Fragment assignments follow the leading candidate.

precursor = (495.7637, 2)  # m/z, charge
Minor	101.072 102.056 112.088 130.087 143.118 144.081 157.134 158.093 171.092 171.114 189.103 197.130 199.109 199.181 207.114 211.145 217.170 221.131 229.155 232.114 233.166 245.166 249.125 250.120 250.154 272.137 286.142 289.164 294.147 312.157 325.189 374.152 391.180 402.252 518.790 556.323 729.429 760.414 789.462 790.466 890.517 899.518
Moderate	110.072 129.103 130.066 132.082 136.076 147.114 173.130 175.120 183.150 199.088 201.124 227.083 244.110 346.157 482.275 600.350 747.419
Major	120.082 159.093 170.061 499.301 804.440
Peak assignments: y1 at 175.120, y2 at 289.164, y3 at 402.252, y4 at 499.301, y4²⁺ at 250.154, y5 at 600.350, y6 at 747.419, y7 at 804.440, b2 at 244.110, b3 at 391.180, y1-NH3 at 158.093, y2-NH3 at 272.137, y4-NH3 at 482.275, internal TP-CO at 171.114, internal PL-CO at 183.150, internal TP at 199.109, internal PL at 211.145, internal FT-CO at 221.131, internal FT at 249.125, internal PLN at 325.189, imm(R-NH3) at 112.088, imm(F) at 120.082, imm(W) at 159.093
Potential peptides:
#1 WGFTPLNR - firm, 99%
Modifications: none | Elemental formula: C47H67N13O11 | Precursor mass error: +4.6 ppm | Share of listed intensity explained: 51% | Backbone bonds with an ion: 7 of 7 | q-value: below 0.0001 | Protein: Large ribosomal subunit protein uL16 (RPL10, Q5AIB8) | Position in protein: 171-178 | Organism: Candida albicans | Measured neutral mass: 989.513 Da | Stretches of unproven order: none

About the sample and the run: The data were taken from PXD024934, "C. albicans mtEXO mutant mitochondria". The origin of the sample is Candida albicans. Conditions of this sample: material: isolated mitochondria; extract: FASP trypsin digest. Protease: trypsin. The instrument in this experiment was LTQ Orbitrap Elite; ions were fragmented by HCD.